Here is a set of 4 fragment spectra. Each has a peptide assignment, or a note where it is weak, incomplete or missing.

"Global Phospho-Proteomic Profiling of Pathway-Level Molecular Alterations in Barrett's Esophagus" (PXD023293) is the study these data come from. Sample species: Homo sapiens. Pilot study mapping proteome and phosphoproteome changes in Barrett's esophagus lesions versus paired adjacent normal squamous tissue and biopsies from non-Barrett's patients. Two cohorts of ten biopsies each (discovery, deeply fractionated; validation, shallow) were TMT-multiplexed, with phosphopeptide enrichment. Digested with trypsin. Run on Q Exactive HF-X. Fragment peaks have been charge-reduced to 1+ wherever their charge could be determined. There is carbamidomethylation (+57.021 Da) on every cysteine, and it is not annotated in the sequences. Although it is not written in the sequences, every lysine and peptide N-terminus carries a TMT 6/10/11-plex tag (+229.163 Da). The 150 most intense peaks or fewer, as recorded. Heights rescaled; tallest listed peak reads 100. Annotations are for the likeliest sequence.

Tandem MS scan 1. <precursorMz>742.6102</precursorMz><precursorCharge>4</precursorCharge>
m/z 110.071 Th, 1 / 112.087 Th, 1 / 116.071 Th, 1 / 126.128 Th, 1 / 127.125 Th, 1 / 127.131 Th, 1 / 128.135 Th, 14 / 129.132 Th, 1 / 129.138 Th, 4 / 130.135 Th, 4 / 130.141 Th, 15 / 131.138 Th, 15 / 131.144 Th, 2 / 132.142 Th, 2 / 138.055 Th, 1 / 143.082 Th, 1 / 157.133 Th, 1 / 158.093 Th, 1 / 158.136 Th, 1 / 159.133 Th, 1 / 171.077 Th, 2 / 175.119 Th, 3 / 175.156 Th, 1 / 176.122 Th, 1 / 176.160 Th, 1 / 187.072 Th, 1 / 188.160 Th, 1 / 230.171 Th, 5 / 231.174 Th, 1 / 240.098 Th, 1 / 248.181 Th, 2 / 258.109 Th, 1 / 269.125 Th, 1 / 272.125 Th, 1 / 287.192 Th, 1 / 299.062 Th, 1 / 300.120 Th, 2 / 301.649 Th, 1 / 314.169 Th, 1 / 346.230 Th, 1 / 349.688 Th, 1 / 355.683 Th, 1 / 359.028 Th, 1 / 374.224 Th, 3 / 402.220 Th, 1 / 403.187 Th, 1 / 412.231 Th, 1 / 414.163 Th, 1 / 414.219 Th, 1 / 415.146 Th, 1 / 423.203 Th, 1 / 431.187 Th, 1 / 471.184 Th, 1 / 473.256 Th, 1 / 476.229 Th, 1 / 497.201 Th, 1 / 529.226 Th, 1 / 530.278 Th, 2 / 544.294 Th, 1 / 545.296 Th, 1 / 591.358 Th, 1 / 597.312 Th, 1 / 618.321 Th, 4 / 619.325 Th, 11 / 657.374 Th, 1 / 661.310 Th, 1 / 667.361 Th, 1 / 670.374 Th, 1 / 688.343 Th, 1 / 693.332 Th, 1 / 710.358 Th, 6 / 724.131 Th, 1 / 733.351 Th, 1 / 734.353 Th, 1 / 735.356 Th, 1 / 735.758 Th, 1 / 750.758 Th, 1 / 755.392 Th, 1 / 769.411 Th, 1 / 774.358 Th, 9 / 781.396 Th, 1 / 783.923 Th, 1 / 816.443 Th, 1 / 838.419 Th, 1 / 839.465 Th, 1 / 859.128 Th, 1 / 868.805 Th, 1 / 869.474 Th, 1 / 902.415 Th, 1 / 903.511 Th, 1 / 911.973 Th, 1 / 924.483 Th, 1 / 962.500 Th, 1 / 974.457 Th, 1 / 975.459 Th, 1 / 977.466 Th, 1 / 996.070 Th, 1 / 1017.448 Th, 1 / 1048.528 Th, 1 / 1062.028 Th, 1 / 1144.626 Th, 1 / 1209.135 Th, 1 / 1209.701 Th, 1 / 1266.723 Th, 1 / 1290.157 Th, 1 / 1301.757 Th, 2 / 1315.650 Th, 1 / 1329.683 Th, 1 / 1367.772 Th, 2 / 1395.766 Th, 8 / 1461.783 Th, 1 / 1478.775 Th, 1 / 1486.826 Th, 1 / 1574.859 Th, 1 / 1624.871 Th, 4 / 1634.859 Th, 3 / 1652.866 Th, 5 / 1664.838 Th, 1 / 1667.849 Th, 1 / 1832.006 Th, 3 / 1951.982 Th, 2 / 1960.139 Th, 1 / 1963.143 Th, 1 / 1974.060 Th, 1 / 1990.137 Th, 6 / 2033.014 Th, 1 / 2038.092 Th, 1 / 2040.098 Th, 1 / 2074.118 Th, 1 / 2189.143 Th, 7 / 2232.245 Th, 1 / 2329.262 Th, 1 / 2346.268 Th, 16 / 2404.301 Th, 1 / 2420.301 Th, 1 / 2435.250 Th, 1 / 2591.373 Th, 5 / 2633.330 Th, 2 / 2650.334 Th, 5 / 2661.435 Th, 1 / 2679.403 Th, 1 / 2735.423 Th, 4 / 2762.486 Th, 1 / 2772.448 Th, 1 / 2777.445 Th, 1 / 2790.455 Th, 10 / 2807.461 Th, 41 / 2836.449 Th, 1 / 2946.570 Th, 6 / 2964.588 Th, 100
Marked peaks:
112.087	Imm-R-NH3
126.128	tag reporter
127.125	tag reporter
127.131	tag reporter
128.135	tag reporter
129.132	tag reporter
129.138	tag reporter
130.135	tag reporter
130.141	tag reporter
131.138	tag reporter
131.144	tag reporter
132.142	tag reporter+i
158.093	y1-NH3
175.119	y1
176.122	y1+i
230.171	intact tag
231.174	intact tag+i
287.192	b1
374.224	a2
402.220	b2
412.231	y4-CH4SO
423.203	y8^2
473.256	b3
476.229	y4
530.278	b4
597.312	y6-CH4SO
661.310	y6
710.358	y7-CH4SO
755.392	b7
774.358	y7
781.396	y8-CH4SO
838.419	y9-CH4SO
902.415	y9
911.973	b16^2
1062.028	b19^2
1209.701	b9
1266.723	b10
1367.772	a11
1395.766	b11
1624.871	a14
1634.859	b14-H2O
1652.866	b14
1951.982	b17
Interpretation: GDAGPAGPKGEP(+15.99)GSP(+15.99)GENGAP(+15.99)GQM(+15.99)GPR (confidence 25%); GDAGPAGPKGEP(+15.99)GSP(+15.99)GENGAP(+15.99)GQMGP(+15.99)R (confidence 10%)

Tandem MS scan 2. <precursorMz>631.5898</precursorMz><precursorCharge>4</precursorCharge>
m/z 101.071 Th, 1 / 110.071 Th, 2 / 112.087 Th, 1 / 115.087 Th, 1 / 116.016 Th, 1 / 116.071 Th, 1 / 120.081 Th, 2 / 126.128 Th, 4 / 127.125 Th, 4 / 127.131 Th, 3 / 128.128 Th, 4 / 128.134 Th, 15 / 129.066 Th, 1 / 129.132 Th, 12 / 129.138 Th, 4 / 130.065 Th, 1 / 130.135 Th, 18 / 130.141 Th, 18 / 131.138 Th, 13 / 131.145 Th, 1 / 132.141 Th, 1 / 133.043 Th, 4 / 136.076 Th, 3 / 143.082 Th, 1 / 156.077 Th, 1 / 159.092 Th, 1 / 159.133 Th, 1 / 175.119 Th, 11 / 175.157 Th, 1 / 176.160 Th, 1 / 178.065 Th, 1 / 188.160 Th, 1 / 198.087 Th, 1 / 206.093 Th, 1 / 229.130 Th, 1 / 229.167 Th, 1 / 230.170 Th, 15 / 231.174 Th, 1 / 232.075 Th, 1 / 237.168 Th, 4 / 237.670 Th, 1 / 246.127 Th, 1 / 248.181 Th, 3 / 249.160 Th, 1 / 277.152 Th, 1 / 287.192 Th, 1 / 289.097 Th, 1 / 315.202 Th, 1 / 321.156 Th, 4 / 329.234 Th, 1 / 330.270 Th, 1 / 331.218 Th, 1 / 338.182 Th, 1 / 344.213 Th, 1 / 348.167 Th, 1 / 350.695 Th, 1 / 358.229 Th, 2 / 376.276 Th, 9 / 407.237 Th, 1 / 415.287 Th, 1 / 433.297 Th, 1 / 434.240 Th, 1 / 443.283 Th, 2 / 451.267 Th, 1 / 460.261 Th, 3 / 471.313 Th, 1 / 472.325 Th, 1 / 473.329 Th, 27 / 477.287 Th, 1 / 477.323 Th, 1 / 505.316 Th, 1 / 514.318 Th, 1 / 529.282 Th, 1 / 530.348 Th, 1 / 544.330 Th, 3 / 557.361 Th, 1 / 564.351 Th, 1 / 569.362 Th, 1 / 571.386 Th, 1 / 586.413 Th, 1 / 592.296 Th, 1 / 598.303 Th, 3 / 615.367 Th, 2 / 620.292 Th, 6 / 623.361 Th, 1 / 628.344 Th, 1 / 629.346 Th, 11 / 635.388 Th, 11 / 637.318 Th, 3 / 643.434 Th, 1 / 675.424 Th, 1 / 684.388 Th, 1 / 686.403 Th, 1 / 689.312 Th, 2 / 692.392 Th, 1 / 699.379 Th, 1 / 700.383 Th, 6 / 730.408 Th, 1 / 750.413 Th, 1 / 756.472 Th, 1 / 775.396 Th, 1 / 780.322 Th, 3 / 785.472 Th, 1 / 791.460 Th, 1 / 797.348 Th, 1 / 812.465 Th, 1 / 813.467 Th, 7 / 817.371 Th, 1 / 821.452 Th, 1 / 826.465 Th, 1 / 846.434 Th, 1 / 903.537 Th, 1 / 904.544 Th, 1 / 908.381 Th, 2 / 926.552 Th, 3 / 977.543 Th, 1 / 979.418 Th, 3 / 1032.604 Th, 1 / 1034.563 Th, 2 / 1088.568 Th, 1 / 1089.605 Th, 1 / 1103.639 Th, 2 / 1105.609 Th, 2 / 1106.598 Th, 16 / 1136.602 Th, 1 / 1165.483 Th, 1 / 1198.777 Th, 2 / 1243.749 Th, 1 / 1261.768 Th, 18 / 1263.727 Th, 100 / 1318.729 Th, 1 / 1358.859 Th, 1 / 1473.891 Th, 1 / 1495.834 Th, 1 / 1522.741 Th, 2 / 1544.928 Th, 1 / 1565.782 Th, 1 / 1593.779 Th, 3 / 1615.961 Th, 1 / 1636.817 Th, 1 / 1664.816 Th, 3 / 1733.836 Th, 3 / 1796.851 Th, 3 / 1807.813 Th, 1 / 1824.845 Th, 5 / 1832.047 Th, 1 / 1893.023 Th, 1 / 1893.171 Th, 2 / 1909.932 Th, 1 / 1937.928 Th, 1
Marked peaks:
101.071	Imm-Q
126.128	tag reporter
127.125	tag reporter
127.131	tag reporter
128.128	tag reporter
128.134	tag reporter
129.132	tag reporter
129.138	tag reporter
130.135	tag reporter
130.141	tag reporter
131.138	tag reporter
131.145	tag reporter
132.141	tag reporter+i
133.043	Imm-C(cam)
230.170	intact tag
231.174	intact tag+i
237.168	y2^2
237.670	y2^2+i
331.218	b1
376.276	y1
460.261	b2
473.329	y2
544.330	int ADK
586.413	y3
592.296	a3
615.367	int AADK
620.292	b3
780.322	b4
908.381	b5
979.418	b6
1165.483	b8
1358.859	y8
1473.891	y9
1522.741	b9
1544.928	y10
1565.782	a10
1593.779	b10
1615.961	y11
1636.817	a11
1664.816	b11
1796.851	a12
1807.813	b12-NH3
1824.845	b12
1909.932	a13
1937.928	b13
Interpretation: TECCQAADKAACLLPK (confidence 99%)
Monoisotopic mass: 2522.3264 Da; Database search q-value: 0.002

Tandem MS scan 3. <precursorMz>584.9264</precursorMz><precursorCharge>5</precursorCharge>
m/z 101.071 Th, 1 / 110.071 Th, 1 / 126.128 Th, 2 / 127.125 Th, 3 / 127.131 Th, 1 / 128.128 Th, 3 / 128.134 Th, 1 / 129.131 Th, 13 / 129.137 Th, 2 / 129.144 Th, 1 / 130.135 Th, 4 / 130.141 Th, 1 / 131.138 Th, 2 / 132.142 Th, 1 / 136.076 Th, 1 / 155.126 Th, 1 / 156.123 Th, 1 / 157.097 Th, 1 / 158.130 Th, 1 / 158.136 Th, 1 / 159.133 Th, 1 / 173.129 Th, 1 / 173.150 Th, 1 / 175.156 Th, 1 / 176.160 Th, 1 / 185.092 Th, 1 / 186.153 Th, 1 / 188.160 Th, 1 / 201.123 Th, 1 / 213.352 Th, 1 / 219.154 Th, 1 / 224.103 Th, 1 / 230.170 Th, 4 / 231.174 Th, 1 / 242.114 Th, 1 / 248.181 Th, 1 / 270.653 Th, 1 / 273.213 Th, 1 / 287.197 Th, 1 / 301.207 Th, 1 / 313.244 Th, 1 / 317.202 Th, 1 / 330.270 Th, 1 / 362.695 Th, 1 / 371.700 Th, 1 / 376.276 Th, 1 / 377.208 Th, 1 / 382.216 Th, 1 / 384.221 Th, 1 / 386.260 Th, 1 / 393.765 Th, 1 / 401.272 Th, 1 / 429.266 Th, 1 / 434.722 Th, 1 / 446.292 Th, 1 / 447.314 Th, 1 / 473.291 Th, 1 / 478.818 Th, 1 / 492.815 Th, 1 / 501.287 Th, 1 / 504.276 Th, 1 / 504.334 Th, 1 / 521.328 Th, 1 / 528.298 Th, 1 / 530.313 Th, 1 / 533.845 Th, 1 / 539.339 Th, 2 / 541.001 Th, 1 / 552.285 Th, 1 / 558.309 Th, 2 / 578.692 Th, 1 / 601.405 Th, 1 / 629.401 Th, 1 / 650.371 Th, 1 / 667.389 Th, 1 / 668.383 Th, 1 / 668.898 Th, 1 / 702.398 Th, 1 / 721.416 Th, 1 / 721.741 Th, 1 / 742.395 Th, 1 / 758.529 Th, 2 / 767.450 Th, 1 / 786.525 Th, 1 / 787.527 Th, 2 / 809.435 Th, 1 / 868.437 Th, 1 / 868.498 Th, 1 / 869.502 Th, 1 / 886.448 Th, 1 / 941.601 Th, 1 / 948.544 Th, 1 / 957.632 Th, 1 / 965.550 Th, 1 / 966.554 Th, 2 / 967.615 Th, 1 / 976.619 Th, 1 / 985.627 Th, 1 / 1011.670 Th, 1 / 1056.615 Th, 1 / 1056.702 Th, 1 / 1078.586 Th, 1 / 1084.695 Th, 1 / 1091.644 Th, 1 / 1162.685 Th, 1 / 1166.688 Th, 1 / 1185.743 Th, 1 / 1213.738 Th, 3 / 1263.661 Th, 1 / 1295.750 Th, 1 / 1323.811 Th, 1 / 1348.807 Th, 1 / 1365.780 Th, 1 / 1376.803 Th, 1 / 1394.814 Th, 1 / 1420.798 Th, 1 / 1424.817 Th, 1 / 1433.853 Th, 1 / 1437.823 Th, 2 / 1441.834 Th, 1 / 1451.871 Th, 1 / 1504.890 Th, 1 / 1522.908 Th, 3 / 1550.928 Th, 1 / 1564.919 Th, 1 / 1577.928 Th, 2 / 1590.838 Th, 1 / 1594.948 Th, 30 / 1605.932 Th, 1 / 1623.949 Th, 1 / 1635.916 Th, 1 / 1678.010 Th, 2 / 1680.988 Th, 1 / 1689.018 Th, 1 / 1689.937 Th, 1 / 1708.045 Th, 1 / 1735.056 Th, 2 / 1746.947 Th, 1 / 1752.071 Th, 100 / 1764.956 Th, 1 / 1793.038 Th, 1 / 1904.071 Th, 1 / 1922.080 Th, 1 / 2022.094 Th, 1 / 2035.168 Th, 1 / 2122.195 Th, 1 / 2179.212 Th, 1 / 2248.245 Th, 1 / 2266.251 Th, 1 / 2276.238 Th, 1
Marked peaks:
126.128	tag reporter
127.125	tag reporter
127.131	tag reporter
128.128	tag reporter
128.134	tag reporter
129.131	tag reporter
129.137	tag reporter
129.144	tag reporter
130.135	tag reporter
130.141	tag reporter
131.138	tag reporter
132.142	tag reporter+i
230.170	intact tag
231.174	intact tag+i
317.202	b1
376.276	y1
386.260	a2
447.314	y2
473.291	a3
501.287	b3
530.313	a4
541.001	y9^3
558.309	b4
742.395	b6
868.437	b8-H2O
886.448	b8
976.619	y5
1091.644	y6
1162.685	y7
1678.010	y10
1793.038	y11
1904.071	y12-H2O
1922.080	y12
2035.168	y13
2122.195	y14
2179.212	y15
2248.245	y16-H2O
2266.251	y16
Interpretation: SPSGPSGSLEN(+0.98)GTKADGKDAK (confidence 85%)
Monoisotopic mass: 2919.5961 Da; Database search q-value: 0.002

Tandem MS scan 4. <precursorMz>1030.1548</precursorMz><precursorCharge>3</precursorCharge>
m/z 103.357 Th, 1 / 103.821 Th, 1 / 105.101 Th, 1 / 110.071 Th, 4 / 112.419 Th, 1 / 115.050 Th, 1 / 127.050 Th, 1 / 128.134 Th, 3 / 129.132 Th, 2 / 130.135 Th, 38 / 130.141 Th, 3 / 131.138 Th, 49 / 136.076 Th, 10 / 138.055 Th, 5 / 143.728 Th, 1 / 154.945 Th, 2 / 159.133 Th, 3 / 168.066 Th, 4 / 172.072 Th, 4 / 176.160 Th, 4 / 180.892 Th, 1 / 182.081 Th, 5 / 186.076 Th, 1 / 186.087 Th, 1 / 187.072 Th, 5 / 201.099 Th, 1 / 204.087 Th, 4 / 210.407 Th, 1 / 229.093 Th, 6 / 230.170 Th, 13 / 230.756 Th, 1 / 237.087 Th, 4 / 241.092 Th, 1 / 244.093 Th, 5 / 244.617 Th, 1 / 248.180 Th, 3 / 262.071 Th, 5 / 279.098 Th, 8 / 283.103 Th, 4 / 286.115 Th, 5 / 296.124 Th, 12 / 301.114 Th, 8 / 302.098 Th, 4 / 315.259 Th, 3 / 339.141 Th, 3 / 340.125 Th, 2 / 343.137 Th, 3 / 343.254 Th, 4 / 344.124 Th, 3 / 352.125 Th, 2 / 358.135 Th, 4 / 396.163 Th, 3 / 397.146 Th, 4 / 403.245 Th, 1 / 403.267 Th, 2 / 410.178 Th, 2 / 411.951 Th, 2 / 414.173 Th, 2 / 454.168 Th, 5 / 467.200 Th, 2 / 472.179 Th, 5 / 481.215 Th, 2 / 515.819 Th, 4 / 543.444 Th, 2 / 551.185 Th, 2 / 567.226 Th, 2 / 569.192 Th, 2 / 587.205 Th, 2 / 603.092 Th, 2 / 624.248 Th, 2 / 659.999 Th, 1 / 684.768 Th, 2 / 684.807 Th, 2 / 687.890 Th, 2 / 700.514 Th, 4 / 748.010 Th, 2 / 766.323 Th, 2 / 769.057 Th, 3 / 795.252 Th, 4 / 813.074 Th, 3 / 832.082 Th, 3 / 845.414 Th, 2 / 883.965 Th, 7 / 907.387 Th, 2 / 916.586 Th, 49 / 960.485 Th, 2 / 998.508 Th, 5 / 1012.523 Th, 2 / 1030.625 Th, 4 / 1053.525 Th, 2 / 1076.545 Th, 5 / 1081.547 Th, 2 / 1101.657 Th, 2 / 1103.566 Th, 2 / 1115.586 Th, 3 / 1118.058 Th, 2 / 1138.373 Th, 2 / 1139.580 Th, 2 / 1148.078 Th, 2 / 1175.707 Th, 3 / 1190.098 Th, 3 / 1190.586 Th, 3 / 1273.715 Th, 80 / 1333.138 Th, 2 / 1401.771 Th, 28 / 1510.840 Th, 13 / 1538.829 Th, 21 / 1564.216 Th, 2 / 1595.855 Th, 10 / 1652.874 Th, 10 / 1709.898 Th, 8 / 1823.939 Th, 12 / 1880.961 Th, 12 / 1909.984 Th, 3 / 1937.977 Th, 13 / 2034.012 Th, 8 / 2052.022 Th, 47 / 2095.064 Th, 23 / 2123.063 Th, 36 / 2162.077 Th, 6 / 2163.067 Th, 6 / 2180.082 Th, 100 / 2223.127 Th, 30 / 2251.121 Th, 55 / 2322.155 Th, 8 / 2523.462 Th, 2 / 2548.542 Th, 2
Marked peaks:
110.071	Imm-H
115.050	int GG
128.134	tag reporter
129.132	tag reporter
130.135	tag reporter
130.141	tag reporter
131.138	tag reporter
136.076	Imm-Y
172.072	int GGG
182.081	y1
186.087	int NA
187.072	int GE
229.093	int GGGG
230.170	intact tag
244.093	int DQ
279.098	y2-NH3
296.124	y2
301.114	int DNA
315.259	a1
343.254	b1
358.135	int DNAG
515.819	b5^2
700.514	b2
883.965	b14^2
916.586	b4
960.485	b17-H2O^2
1053.525	b20-NH3^2
1081.547	b21-H2O^2
1101.657	b6
1190.098	b24^2
1273.715	b8
1401.771	b9
1510.840	a10
1538.829	b10
1595.855	b11
1652.874	b12
1709.898	b13
1823.939	b15
1880.961	b16
1909.984	a17
1937.977	b17
2034.012	b19-H2O
2052.022	b19
2095.064	a20
2123.063	b20
2162.077	b21-H2O
2163.067	b21-H2O+i
2180.082	b21
2223.127	a22
2251.121	b22
2322.155	b23
Interpretation: LKTDNAGDQHGGGGGGGGGAGAAGGGGGGENY (confidence 99%)
Monoisotopic mass: 3087.4396 Da; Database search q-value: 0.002